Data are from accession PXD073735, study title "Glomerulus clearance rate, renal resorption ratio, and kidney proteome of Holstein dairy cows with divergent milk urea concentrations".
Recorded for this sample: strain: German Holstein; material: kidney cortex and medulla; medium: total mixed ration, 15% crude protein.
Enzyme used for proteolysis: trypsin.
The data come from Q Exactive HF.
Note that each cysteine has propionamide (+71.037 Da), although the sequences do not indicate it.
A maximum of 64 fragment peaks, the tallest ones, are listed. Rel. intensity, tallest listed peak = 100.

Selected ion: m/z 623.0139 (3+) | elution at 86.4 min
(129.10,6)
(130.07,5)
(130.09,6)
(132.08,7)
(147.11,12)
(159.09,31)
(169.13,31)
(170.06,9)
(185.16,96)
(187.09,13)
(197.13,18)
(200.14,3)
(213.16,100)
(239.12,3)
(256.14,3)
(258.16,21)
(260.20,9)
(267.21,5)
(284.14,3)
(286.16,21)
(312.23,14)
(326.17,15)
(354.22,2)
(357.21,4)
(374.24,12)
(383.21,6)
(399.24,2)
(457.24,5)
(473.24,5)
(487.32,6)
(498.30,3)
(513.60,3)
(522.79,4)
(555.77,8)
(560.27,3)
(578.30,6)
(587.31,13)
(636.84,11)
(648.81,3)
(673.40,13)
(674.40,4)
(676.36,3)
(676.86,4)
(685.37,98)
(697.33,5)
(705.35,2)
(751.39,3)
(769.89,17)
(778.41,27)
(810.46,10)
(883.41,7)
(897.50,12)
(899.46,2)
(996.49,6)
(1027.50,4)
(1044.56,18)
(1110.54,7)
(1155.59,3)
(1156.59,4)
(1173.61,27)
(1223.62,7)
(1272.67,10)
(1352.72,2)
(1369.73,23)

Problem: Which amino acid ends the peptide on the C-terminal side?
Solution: Lysine, i.e. K.

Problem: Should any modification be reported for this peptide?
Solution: No reportable modification.

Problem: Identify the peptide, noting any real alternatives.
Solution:
1. VLVWPVEFSHWLNIK (very strong, 99%)

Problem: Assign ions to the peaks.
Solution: 213.16 is b2, 685.37 is y11++, 185.16 is a2, 169.13 is PV-CO internal, 159.09 is imm(W), 778.41 is y12++, 1173.61 is y9, 1369.73 is y11, 258.16 is VW-CO internal, 286.16 is VW internal, 197.13 is PV internal, 1044.56 is y8, 769.89 is y12-NH3++, 326.17 is PVE internal, 312.23 is b3, 673.40 is y5, 587.31 is y9++, 147.11 is y1, 897.50 is y7, 374.24 is y3, 636.84 is y10++, 1272.67 is y10, 810.46 is y6, 260.20 is y2, 578.30 is y9-H2O++, 487.32 is y4, 383.21 is VWP internal, 130.09 is y1-NH3, 129.10 is y1-H2O, 697.33 is PVEFSH internal, 473.24 is PVEF internal, 522.79 is y8++, 357.21 is y3-NH3, 676.86 is y11-NH3++, 1156.59 is y9-NH3, 498.30 is b4, 676.36 is y11-H2O++, 284.14 is WP internal, 1155.59 is y9-H2O, 560.27 is PVEFS internal, 256.14 is WP-CO internal, 399.24 is LVW internal

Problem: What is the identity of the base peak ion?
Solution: The peak at m/z 213.16 is the ion b2, which here means the first 2 residues (VL), charge 1+.